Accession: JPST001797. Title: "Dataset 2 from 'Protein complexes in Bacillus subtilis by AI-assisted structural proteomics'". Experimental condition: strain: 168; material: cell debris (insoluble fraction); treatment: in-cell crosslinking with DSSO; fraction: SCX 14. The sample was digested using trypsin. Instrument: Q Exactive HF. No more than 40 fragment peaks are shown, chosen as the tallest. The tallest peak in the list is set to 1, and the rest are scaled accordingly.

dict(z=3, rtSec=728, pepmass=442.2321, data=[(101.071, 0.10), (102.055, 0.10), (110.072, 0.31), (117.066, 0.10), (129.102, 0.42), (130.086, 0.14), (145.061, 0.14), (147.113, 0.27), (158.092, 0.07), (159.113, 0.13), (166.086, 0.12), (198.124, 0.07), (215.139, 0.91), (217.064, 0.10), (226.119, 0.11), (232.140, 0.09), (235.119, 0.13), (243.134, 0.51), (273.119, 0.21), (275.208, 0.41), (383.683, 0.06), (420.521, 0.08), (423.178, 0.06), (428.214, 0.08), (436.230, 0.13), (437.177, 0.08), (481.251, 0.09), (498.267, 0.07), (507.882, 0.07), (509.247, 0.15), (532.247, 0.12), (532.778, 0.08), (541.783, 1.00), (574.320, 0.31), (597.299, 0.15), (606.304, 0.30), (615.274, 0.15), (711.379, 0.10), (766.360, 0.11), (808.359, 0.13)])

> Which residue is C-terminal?
Lysine, i.e. K.

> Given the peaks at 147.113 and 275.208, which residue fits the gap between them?
The peaks are 128.095 apart, matching lysine (K) with residue mass 128.095.

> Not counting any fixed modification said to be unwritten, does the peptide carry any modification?
No reportable modification.

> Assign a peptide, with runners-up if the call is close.
LESGQVHPSDKK
ID confidence: 99%
Competing matches: none close

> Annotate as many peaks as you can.
101.071 immonium Q; 102.055 immonium E; 110.072 immonium H; 117.066 internal SG-CO; 129.102 y1-H2O; 130.086 y1-NH3; 145.061 internal SG; 147.113 y1; 215.139 a2; 235.119 internal HP; 243.134 b2; 273.119 internal SGQ; 275.208 y2; 428.214 internal PSDK; 436.230 precursor-H2O^3+; 437.177 internal HPSD; 498.267 y9^2+; 532.778 y10-H2O^2+; 541.783 y10^2+; 574.320 y5; 606.304 y11^2+; 711.379 y6